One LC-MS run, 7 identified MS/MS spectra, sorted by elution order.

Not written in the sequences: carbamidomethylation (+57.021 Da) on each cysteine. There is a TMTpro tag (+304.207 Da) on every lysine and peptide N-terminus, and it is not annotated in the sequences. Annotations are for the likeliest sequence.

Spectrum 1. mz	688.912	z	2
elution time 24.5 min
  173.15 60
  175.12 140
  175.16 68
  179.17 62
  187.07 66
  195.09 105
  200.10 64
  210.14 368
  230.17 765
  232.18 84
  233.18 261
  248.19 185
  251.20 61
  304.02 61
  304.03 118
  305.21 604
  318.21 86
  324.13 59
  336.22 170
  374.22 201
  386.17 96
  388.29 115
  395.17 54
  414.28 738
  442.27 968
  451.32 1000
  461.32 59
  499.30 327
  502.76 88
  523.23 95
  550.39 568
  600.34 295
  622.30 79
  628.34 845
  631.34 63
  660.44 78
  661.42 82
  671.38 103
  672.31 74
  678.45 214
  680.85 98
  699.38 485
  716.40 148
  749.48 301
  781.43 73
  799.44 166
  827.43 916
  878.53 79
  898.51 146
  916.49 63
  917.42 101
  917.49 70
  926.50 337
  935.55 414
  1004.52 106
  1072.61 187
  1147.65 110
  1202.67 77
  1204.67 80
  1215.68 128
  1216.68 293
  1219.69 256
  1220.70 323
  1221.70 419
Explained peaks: y1 +K at 451.32 | y2 +V at 550.39 | y3 +Q at 678.45 | y4 +A at 749.48 | y5 +E at 878.53 | y6 +G at 935.55 | b1 +H at 442.27 | b2 +G at 499.30 | b3 +E at 628.34 | b4 +A at 699.38 | b5 +Q at 827.43 | b6 +V at 926.50 | y3-H2O at 660.44 | y3-NH3 at 661.42 | a1 at 414.28 | a3 at 600.34 | a4 at 671.38 | a5 at 799.44 | a6 at 898.51 | int. GE at 187.07 | int. AQ at 200.10 | int. GEAQ at 386.17 | whole tag at 305.21
Sequence: HGEAQVK (firm, 99%)
PTMs: only the fixed ones; Protein match: Phosphoglycerate mutase 1 (Pgam1, P25113); Measured neutral mass: 1375.809 Da

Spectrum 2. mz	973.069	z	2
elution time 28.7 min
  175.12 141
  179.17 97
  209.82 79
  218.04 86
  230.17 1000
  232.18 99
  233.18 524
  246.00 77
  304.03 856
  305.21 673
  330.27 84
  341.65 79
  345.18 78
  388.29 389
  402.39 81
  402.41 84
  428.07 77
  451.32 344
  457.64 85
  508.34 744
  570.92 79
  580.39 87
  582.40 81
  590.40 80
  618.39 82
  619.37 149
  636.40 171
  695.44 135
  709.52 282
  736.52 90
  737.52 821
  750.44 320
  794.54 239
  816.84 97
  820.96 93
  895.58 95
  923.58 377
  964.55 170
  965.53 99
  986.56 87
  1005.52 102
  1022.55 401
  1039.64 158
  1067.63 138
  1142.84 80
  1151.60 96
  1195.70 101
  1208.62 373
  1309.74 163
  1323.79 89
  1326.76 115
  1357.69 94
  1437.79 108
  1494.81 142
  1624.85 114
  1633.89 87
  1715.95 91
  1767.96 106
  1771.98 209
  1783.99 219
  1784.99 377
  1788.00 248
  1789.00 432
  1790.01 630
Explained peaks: y1 +K at 451.32 | y2 +G at 508.34 | y3 +Q at 636.40 | y4 +N at 750.44 | y6 +SQ at 965.53 | y7 +G at 1022.55 | y8 +E at 1151.60 | y9 +G at 1208.62 | b1 +K at 737.52 | b2 +G at 794.54 | b3 +E at 923.58 | b5 +GS at 1067.63 | b6 +Q at 1195.70 | b7 +N at 1309.74 | b8 +Q at 1437.79 | b9 +G at 1494.81 | y3-H2O at 618.39 | y3-NH3 at 619.37 | y7-NH3 at 1005.52 | a1 at 709.52 | a3 at 895.58 | a5 at 1039.64 | parent-NH3²⁺ at 964.55 | whole tag at 305.21
Sequence: KGEGSQNQGK (firm, 99%)
PTMs: only the fixed ones; Protein match: Ribosome-binding protein 1 (Rrbp1, F1M853); Measured neutral mass: 1944.123 Da

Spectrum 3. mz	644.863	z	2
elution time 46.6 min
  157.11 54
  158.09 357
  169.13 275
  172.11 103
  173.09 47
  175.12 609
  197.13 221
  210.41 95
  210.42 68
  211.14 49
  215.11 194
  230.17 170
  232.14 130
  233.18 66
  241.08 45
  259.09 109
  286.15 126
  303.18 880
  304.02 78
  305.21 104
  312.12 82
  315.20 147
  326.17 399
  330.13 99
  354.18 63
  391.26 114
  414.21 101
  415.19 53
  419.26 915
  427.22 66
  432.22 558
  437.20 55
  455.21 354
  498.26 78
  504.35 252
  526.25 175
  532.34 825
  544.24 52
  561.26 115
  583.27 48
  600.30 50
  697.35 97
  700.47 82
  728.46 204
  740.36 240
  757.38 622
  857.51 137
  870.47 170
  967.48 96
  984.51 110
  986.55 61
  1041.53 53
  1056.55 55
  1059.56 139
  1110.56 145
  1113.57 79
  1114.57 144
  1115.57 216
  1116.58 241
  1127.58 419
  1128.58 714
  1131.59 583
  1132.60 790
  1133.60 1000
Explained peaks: y1 +R at 175.12 | y2 +G at 232.14 | y3 +A at 303.18 | y4 +E at 432.22 | y5 +E at 561.26 | y7 +PV at 757.38 | y8 +L at 870.47 | b1 +N at 419.26 | b2 +L at 532.34 | b4 +PV at 728.46 | b5 +E at 857.51 | b6 +E at 986.55 | y1-H2O at 157.11 | y1-NH3 at 158.09 | y2-NH3 at 215.11 | y3-NH3 at 286.15 | y4-H2O at 414.21 | y4-NH3 at 415.19 | y5-NH3 at 544.24 | y7-NH3 at 740.36 | a1 at 391.26 | a2 at 504.35 | a4 at 700.47 | int. PV-CO at 169.13 | int. PV at 197.13 | int. LP at 211.14 | int. EE-H2O at 241.08 | int. EE at 259.09 | int. EEA-H2O at 312.12 | int. PVE at 326.17 | int. EEA at 330.13 | int. PVEE at 455.21 | int. PVEEA at 526.25 | int. PVEEAG at 583.27 | whole tag at 305.21
Sequence: NLPVEEAGR (firm, 99%)
PTMs: only the fixed ones; Protein match: Catalase (Cat, P04762); Measured neutral mass: 1287.711 Da

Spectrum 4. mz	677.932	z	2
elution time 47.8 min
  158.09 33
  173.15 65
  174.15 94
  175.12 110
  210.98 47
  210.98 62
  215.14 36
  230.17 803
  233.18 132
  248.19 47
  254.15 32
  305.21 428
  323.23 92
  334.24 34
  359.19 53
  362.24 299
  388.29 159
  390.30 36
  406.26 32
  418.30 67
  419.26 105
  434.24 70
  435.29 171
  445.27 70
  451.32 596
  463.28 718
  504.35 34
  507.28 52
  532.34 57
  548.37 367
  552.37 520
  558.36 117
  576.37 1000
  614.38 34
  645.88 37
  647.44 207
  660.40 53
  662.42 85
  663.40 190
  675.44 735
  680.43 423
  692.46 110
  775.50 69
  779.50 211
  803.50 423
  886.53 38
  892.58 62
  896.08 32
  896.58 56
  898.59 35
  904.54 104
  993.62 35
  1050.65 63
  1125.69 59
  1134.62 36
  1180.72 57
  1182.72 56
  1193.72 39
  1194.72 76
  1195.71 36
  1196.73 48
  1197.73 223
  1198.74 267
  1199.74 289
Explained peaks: y1 +K at 451.32 | y2 +T at 552.37 | y3 +Q at 680.43 | y4 +V at 779.50 | y5 +L at 892.58 | y6 +T at 993.62 | b1 +G at 362.24 | b2 +T at 463.28 | b3 +L at 576.37 | b4 +V at 675.44 | b5 +Q at 803.50 | b6 +T at 904.54 | y3-H2O at 662.42 | y3-NH3 at 663.40 | b2-H2O at 445.27 | b3-H2O at 558.36 | b6-H2O at 886.53 | a1 at 334.24 | a2 at 435.29 | a3 at 548.37 | a4 at 647.44 | a5 at 775.50 | int. TL at 215.14 | whole tag at 305.21
Sequence: GTLVQTK (firm, 99%)
PTMs: only the fixed ones; Measured neutral mass: 1353.849 Da

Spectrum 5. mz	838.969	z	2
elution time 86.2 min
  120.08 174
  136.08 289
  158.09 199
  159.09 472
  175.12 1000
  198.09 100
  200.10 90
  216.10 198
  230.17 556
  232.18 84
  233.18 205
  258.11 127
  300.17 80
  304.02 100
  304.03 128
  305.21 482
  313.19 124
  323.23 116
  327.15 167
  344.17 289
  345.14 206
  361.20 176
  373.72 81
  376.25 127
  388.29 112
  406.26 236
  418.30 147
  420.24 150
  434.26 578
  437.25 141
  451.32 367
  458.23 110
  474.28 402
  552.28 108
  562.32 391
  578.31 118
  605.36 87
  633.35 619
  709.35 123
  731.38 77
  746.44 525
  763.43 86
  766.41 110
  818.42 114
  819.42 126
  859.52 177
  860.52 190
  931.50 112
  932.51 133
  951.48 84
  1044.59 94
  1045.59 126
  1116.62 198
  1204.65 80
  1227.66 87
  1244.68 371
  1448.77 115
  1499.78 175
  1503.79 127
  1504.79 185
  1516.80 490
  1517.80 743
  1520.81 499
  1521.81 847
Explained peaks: y1 +R at 175.12 | y2 +W at 361.20 | y3 +L at 474.28 | y5 +QE at 731.38 | y6 +S at 818.42 | y7 +L at 931.50 | y8 +L at 1044.59 | b1 +E at 434.26 | b2 +Q at 562.32 | b3 +A at 633.35 | b4 +L at 746.44 | b5 +L at 859.52 | y1-NH3 at 158.09 | y2-NH3 at 344.17 | a1 at 406.26 | a3 at 605.36 | int. QAL at 313.19 | int. SQE at 345.14 | int. LSQE at 458.23 | W immonium at 159.09 | whole tag at 305.21 | b5+i at 860.52
Sequence: EQALLSQELWR (firm, 99%)
PTMs: only the fixed ones; Protein match: Hydroxyproline dehydrogenase (Prodh2, Q2V057); Measured neutral mass: 1675.923 Da

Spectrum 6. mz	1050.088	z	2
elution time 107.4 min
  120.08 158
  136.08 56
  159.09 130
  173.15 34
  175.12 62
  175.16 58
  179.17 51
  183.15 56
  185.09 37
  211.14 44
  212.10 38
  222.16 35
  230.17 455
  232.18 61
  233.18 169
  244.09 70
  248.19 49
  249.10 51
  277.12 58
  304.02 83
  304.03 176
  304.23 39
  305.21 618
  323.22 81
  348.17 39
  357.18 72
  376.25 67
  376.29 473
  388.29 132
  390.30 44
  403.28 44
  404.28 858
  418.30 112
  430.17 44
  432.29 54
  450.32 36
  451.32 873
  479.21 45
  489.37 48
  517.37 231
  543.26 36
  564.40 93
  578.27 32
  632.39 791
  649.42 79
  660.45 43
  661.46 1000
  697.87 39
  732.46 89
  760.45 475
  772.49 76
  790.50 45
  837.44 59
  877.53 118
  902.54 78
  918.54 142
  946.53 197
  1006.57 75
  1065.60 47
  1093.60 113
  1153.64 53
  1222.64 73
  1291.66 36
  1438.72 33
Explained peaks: y1 +K at 451.32 | y2 +L at 564.40 | y3 +P at 661.46 | y4 +E at 790.50 | y5 +S at 877.53 | y6 +E at 1006.57 | y7 +F at 1153.64 | b1 +V at 404.28 | b2 +L at 517.37 | b3 +D at 632.39 | b4 +Q at 760.45 | b5 +W at 946.53 | b6 +F at 1093.60 | b7 +E at 1222.64 | b9 +SE at 1438.72 | y4-H2O at 772.49 | b8-H2O at 1291.66 | a1 at 376.29 | a2 at 489.37 | a4 at 732.46 | a5 at 918.54 | a6 at 1065.60 | int. PL-CO at 183.15 | int. PL at 211.14 | int. DQ at 244.09 | int. FE at 277.12 | int. LDQ at 357.18 | int. DQW at 430.17 | int. LDQW at 543.26 | F immonium at 120.08 | W immonium at 159.09 | whole tag at 305.21
Sequence: VLDQWFESEPLK (firm, 99%)
PTMs: only the fixed ones; Protein match: Pyridine nucleotide-disulfide oxidoreductase domain-containing protein 2 (Pyroxd2, Q68FT3); Measured neutral mass: 2098.161 Da

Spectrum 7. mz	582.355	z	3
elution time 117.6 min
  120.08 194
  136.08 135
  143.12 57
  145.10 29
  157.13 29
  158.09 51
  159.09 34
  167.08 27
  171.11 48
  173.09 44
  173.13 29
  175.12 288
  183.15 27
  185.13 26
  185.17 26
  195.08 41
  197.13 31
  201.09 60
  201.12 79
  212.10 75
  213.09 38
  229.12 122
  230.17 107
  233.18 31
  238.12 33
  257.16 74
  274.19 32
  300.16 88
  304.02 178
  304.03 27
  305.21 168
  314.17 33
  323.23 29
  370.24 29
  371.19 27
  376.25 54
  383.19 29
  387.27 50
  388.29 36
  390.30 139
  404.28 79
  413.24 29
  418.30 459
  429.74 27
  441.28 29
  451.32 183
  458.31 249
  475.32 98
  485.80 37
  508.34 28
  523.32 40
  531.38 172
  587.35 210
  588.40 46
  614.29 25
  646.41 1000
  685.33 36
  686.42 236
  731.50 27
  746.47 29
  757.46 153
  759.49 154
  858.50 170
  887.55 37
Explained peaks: y1 +R at 175.12 | y2 +V at 274.19 | y3 +L at 387.27 | y4 +A at 458.31 | y5 +E at 587.35 | y6 +V at 686.42 | y7 +A at 757.46 | y8 +T at 858.50 | b1 +I at 418.30 | b2 +L at 531.38 | b3 +D at 646.41 | b4 +L at 759.49 | b5 +Q at 887.55 | y1-NH3 at 158.09 | y2-NH3 at 257.16 | y3-NH3 at 370.24 | y4-NH3 at 441.28 | a1 at 390.30 | a4 at 731.50 | int. AV-CO at 143.12 | int. TA-CO at 145.10 | int. AL-CO at 157.13 | int. AV at 171.11 | int. TA at 173.09 | int. AL at 185.13 | int. EA at 201.09 | int. LD-CO at 201.12 | int. LD at 229.12 | int. AVE at 300.16 | int. EAL at 314.17 | int. AVEA at 371.19 | int. VEAL at 413.24 | whole tag at 305.21
Sequence: ILDLQTAVEALVR (firm, 99%)
PTMs: only the fixed ones; Protein match: Signal transducer and activator of transcription (Stat2, Q5XI26); Measured neutral mass: 1744.043 Da

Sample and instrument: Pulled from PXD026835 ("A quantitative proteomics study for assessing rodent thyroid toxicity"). In terms of species, the sample is from Rattus norvegicus. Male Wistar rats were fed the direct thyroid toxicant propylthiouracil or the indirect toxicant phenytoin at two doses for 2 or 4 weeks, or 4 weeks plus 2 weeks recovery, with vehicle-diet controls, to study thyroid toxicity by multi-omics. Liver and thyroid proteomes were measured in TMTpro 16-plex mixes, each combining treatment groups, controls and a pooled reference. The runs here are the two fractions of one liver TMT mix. Tissue lysed in RIPA buffer with inhibitors; SP3 digestion with trypsin; TMTpro 16-plex labelling; two fractions; nano-LC (UltiMate 3000, NanoMate ESI) on Q Exactive HF, top-15 data-dependent acquisition. Experimental condition: strain: Wistar (RjHan:WI), male; material: liver; fraction: 1. Digestion enzyme: trypsin. Mass spectrometer: Q Exactive HF. Fragmentation method: HCD.